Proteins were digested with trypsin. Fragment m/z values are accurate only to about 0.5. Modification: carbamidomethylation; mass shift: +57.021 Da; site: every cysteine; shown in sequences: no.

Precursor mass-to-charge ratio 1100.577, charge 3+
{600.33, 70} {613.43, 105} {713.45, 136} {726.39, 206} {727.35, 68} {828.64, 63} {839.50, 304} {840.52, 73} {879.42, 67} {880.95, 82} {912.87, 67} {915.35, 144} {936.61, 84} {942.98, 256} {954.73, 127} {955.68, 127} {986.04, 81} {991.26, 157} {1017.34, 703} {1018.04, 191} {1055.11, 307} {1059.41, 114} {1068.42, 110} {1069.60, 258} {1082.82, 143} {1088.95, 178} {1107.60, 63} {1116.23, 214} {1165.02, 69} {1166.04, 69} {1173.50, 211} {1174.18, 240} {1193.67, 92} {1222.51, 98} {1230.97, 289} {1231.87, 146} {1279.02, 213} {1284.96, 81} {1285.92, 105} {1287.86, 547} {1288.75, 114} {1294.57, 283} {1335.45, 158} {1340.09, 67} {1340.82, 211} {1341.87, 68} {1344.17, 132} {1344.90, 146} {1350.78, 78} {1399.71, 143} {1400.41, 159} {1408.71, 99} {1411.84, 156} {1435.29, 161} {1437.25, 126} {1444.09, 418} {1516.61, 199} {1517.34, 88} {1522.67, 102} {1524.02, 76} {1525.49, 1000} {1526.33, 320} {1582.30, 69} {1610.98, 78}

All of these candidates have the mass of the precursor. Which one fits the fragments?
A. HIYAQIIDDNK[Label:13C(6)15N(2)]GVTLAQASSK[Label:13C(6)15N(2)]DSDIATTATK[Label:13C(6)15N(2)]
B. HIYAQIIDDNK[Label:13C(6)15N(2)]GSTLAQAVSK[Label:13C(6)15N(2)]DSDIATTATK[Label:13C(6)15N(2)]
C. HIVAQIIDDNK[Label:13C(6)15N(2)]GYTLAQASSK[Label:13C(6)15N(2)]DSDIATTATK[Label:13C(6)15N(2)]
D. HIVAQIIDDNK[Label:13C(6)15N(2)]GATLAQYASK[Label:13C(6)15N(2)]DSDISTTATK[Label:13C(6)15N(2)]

Candidate A.

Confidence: confident, 99%
Labelled peaks: 600.33 -> y6, 713.45 -> y7, 828.64 -> y8, 915.35 -> y9, 1340.82 -> y13, 1411.84 -> y14, 1610.98 -> y16, 912.87 -> y18++, 991.26 -> y20++, 1059.41 -> y21++, 1116.23 -> y22++, 1287.86 -> y25++, 1344.17 -> y26++, 1408.71 -> y27++, 1444.09 -> y28++, 1525.49 -> y29++, 1017.34 -> y29+++, 1582.30 -> y30++, 1055.11 -> y30+++, 613.43 -> b5, 726.39 -> b6, 839.50 -> b7, 954.73 -> b8, 1069.60 -> b9, 880.95 -> b16++, 1294.57 -> b24++, 1350.78 -> b25++, 1335.45 -> y26-H2O++, 727.35 -> b6 isotope, 840.52 -> b7 isotope